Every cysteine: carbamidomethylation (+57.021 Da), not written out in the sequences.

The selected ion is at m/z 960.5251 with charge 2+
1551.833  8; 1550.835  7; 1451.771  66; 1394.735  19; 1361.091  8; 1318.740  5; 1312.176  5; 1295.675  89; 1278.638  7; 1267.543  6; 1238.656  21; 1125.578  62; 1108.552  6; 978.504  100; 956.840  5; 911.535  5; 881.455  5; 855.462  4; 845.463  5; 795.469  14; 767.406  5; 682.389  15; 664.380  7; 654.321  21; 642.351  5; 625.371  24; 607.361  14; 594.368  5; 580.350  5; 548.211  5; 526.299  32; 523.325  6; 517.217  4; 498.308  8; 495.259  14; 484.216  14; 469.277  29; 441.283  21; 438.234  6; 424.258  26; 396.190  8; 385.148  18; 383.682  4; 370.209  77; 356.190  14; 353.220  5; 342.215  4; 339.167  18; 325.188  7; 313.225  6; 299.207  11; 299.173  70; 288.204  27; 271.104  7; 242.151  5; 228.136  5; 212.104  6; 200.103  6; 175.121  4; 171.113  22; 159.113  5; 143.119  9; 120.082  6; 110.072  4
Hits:
#1 GLQAVGVGIFPNLGLVNHD (99%)
Mods: none; Chemical formula: C87H138N24O25; Precursor mass error: +4.8 ppm; Intensity explained: 81%; Taxon: Homo sapiens; Observed mass: 1919.036 Da; Order not shown by the fragments: G1-L2, G14-L15, H18-D19
Identified fragments:
y2: 271.10
y3: 385.15
y4: 484.22
y6: 654.32
y7: 767.41
y8: 881.46
y9: 978.50
y10: 1125.58
y11: 1238.66
y12: 1295.68
y13: 1394.74
y14: 1451.77
y15: 1550.84
b2: 171.11
b3: 299.17
b4: 370.21
b5: 469.28
b6: 526.30
b7: 625.37
b8: 682.39
b9: 795.47
y10-NH3: 1108.55
y12-NH3: 1278.64
b7-H2O: 607.36
b8-H2O: 664.38
a2: 143.12
a4: 342.22
a5: 441.28
a6: 498.31
int(QA): 200.10
int(PN): 212.10
int(NL): 228.14
int(LQ): 242.15
int(PNL): 325.19
int(QAVG): 356.19
Imm-H: 110.07
Imm-F: 120.08
y15 iso1: 1551.83

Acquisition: The material is from Homo sapiens. The experiment used HCD for fragmentation.